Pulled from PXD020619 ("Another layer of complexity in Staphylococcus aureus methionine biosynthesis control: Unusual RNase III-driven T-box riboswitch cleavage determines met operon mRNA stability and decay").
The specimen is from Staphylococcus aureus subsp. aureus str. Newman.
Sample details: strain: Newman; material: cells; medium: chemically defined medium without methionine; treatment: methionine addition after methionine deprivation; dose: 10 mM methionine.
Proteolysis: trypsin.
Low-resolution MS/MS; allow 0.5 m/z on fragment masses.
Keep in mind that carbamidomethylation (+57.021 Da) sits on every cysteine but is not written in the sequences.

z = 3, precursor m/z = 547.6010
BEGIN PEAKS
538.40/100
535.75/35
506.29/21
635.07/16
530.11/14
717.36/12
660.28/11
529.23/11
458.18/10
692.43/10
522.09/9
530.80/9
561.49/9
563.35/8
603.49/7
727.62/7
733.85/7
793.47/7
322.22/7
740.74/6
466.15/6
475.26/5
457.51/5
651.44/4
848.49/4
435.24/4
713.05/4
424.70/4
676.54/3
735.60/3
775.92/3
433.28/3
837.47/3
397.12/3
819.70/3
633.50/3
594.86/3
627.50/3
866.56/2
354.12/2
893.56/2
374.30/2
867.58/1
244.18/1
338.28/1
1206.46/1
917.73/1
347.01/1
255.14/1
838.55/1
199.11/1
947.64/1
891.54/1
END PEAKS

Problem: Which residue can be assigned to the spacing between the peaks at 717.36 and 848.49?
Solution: The gap equals 131.13 and corresponds to methionine (M), which has a residue mass of 131.04.

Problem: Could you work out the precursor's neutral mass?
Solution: 1639.781 Da = 3 × (m/z − 1.00728).

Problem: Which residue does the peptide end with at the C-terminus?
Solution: Residue: arginine (R).

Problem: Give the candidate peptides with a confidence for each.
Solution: RVESMNMTEQIFR
Confidence: 99%
Could also be: none

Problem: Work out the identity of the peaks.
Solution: y2 (322.22) | y6^2 (397.12) | b7^2 (424.70) | y3 (435.24) | b8^2 (475.26) | b9-H2O^2 (530.80) | y4 (563.35) | b10-H2O^2 (594.86) | b11-H2O^2 (651.44) | b11^2 (660.28) | y5 (692.43) | b6 (717.36) | y6 (793.47) | b7 (848.49)

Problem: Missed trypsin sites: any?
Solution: The missed-cleavage count is 1, with no cut after R1.

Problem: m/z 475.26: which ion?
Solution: For m/z 475.26, the assignment is b8^2: the first 8 residues (RVESMNMT), charge 2+.